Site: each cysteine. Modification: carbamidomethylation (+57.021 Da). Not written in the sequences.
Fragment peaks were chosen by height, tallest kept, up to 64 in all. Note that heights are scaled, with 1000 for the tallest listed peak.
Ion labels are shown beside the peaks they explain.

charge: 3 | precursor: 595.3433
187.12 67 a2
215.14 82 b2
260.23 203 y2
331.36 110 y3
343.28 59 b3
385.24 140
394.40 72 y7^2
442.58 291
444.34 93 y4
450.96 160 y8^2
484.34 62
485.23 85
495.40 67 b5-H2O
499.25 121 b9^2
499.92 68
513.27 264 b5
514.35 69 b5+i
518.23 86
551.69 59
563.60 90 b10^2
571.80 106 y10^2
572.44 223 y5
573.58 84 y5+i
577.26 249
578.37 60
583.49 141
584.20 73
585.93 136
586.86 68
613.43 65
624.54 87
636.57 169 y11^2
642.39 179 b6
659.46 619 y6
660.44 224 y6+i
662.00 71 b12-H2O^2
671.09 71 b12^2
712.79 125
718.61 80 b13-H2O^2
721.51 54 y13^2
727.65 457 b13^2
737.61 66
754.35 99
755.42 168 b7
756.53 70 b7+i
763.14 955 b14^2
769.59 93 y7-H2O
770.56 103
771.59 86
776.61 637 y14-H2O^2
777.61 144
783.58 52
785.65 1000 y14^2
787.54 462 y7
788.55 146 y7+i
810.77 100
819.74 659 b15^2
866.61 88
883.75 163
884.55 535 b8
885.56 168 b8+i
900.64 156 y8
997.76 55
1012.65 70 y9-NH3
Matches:
#1 TIQGLEIELQSQLALK [99%]
Modified residues: none
Formula: C79H138N20O26
Theoretical neutral mass: 1783.0091 Da
Precursor error: -0.6 ppm
Intensity explained: 76%

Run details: Taxonomy: Sus scrofa domesticus. Breast fatty tissue homogenised, defatted, decellularised with Triton X-100 or CHAPSO plus lipase, lyophilised; ECM proteins extracted with NaCl and urea/thiourea gradient, pooled, dialysed; LC-MS/MS on LTQ Orbitrap Elite. Conditions of this sample: material: decellularized breast fatty tissue extracellular matrix. The enzyme used for digestion was trypsin. Instrument = LTQ Orbitrap Elite. The fragment scans are low resolution (about ±0.5 m/z).